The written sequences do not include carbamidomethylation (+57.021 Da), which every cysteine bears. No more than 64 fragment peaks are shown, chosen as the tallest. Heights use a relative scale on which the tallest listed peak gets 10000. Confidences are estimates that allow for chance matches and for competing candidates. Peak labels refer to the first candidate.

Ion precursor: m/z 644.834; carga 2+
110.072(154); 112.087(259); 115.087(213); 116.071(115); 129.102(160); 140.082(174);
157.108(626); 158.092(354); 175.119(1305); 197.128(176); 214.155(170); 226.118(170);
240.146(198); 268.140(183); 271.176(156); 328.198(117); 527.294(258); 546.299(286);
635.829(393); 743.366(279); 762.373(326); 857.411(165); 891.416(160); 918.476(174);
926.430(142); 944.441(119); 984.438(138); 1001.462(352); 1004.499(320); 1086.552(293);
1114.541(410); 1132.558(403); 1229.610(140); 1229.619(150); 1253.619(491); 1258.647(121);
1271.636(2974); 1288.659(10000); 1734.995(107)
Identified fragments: 175.119 = y1 +R, 546.299 = y5, 762.373 = y7 +SE, 891.416 = y8 +E, 1004.499 = y9 +L, 1132.558 = y10 +Q, 527.294 = b4, 743.366 = b6 +SE, 857.411 = b7 +N, 944.441 = b8 +S, 1001.462 = b9 +G, 1114.541 = b10 +L, 157.108 = y1-H2O, 158.092 = y1-NH3, 271.176 = y2-NH3, 328.198 = y3-NH3, 268.140 = b2-NH3, 926.430 = b8-H2O, 984.438 = b9-NH3, 1086.552 = a10, 635.829 = p-H2O++, 1288.659 = p, 112.087 = immonium R-NH3
Possible sequences:
* RQLESENSGLR [0.99]
Chemical formula: C51H89N19O20
Explained intensity: 75%
Backbone bonds with an ion: 9 of 10
Precursor neutral mass: 1287.653 Da
Cleavage: one end was not made by the enzyme
Order not shown by the fragments: S5-E6

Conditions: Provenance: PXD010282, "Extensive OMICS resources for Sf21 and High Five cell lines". The study's record names Spodoptera frugiperda and Trichoplusia ni. Conditions of this sample: strain: Sf21; material: cells; extract: tryptic peptides, high pH reversed-phase prefractionated; method: MaxQuant Andromeda peak list, HCD FTMS. The sample was digested using trypsin. These are deconvoluted peaks, so an ion of higher charge, the precursor included, can appear at its 1+ m/z.